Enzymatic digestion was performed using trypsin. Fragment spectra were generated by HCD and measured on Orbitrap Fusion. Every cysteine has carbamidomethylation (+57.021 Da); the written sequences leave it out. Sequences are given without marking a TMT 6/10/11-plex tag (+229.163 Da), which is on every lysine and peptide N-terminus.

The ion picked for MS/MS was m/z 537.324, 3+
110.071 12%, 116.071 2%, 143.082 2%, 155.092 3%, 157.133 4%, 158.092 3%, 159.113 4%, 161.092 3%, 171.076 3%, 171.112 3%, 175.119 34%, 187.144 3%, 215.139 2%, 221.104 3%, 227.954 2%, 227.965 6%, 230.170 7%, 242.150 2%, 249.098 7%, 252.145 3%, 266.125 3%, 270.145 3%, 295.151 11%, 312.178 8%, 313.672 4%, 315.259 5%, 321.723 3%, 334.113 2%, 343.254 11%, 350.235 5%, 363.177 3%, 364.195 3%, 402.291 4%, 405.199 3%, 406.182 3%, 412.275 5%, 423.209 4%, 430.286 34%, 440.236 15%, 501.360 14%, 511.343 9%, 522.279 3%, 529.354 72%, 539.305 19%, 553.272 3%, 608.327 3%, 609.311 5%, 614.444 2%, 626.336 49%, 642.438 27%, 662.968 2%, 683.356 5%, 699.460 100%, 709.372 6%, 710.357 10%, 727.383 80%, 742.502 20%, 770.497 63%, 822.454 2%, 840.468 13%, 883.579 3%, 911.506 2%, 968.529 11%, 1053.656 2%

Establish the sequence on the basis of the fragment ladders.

Precursor at m/z 537.324 and 3+, hence neutral mass 1608.950 Da.

y fragments, read from the C-terminus, starting with one water and one proton (19.018):
y1 175.119: +156.101 = R
y2 312.178: +137.059 = H
y3 440.236: +128.058 = Q
y4 539.305: +99.069 = V
y5 626.336: +87.031 = S
y6 727.383: +101.047 = T
y7 840.468: +113.085 = L/I
y8 911.506: +71.038 = A
y9 968.529: +57.023 = G
From: last y ion; to: whole peptide (MH+); difference: 641.43 = a gap of unknown composition

For the b series, read from the N-terminus and start from a proton (1.007):
b1 343.254: +342.247 = L/I with the terminal +229.16
b2 430.286: +87.032 = S
b3 529.354: +99.068 = V
b4 642.438: +113.084 = L/I
b5 699.460: +57.022 = G
b6 770.497: +71.037 = A
b7 883.579: +113.082 = L/I

Calculated mass 1608.951 Da; matched peptide LSVLGAITSVQHR. Caveat: nothing in these steps tells L from I.

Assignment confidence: high, 99%
Assigned peaks:
mz,ion
110.071,imm H
158.092,y(1)-NH3
171.112,int. LG
175.119,y(1)
187.144,int. IT-CO
215.139,int. IT
230.170,cleaved tag
242.150,int. LGA
266.125,int. QH
295.151,y(2)-NH3
312.178,y(2)
313.672,y(5)^2+
315.259,a(1)
343.254,b(1)
364.195,y(6)^2+
402.291,a(2)
412.275,b(2)-H2O
423.209,y(3)-NH3
430.286,b(2)
440.236,y(3)
501.360,a(3)
511.343,b(3)-H2O
522.279,y(4)-NH3
529.354,b(3)
539.305,y(4)
608.327,y(5)-H2O
609.311,y(5)-NH3
614.444,a(4)
626.336,y(5)
642.438,b(4)
699.460,b(5)
709.372,y(6)-H2O
710.357,y(6)-NH3
727.383,y(6)
742.502,a(6)
770.497,b(6)
822.454,y(7)-H2O
840.468,y(7)
883.579,b(7)
911.506,y(8)
968.529,y(9)
1053.656,b(9)-H2O